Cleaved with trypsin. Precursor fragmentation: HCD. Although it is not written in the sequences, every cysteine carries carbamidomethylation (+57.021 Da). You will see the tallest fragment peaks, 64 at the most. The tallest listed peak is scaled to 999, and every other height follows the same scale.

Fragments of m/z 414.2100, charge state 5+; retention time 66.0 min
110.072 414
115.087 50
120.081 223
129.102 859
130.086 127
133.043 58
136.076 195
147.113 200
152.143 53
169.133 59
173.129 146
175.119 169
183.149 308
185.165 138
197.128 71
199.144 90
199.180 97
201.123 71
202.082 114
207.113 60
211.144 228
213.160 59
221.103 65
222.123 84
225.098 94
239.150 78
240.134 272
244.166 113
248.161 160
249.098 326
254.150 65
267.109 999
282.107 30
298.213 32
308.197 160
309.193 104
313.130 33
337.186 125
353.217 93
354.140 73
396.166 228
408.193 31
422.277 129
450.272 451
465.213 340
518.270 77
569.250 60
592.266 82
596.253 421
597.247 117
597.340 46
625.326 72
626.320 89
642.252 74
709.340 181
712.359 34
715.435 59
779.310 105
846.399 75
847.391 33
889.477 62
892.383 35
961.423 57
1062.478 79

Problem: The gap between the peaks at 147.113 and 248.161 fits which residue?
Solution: Peak-to-peak difference 101.048; matches threonine (T), residue mass 101.048.

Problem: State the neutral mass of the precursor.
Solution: From (m/z − 1.00728) × 5 we get 2066.014 Da.

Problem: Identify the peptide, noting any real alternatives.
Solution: QKPLISNSHTDHLMGCTK
Chance of being right: 0.99

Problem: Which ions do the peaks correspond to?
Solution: imm(H) (110.072); b2-H2O++ (120.081); y1-H2O+ (129.102); y1-NH3+ (130.086); imm(C(cam)) (133.043); y1+ (147.113); b2-H2O+ (239.150); b2-NH3+ (240.134); y2+ (248.161); b3-NH3+ (337.186); int HTD (354.140); y3+ (408.193); b4-NH3+ (450.272); y4+ (465.213); y5+ (596.253); y6+ (709.340); y7+ (846.399); y8+ (961.423); y9+ (1062.478)

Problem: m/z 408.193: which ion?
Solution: mz=408.193; ion=y3+; description=the last 3 residues (CTK), charge 1+